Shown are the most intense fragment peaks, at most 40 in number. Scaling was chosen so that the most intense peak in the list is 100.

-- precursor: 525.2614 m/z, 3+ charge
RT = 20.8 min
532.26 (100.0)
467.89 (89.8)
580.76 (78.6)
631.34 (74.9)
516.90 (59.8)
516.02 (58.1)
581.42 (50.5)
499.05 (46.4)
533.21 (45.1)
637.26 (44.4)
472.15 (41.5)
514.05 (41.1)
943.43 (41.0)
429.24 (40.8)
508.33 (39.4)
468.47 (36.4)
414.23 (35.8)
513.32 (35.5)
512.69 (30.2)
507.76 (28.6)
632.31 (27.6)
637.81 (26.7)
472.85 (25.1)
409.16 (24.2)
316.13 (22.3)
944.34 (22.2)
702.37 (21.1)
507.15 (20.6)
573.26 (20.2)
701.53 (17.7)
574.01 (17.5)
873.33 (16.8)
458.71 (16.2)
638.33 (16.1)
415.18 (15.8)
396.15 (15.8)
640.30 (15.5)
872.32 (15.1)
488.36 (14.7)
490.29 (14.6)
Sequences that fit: {"GDKLPECEAVCGKPK": "99%"}
Modified residues: none
Theoretical neutral mass: 1572.7640 Da
Mass error: -1.0 ppm
Bonds covered: 8 of 14
Observed mass: 1572.762 Da
Order not shown by the fragments: G1-D2, P5-E6, C7-E8, G12-K15
Peak labels:
* 316.13 = y6^2
* 396.15 = b4-H2O
* 414.23 = b4
* 429.24 = y4
* 458.71 = y9-H2O^2
* 467.89 = y9^2
* 472.15 = b9^2
* 532.26 = y5
* 533.21 = y5 M+1
* 573.26 = b11^2
* 580.76 = y11^2
* 631.34 = y6
* 632.31 = y6 M+1
* 637.26 = y12^2
* 640.30 = b6
* 701.53 = y13^2
* 702.37 = y7
* 872.32 = b8
* 943.43 = b9
* 944.34 = b9 M+1

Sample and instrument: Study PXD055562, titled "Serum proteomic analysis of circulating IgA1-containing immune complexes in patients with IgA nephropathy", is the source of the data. Source species: Homo sapiens. Sample conditions: material: blood serum; extract: monomeric IgA1 fraction. The sample was digested using trypsin. Instrument = LTQ Orbitrap Velos. Expect fragment mass errors of up to 0.5 m/z.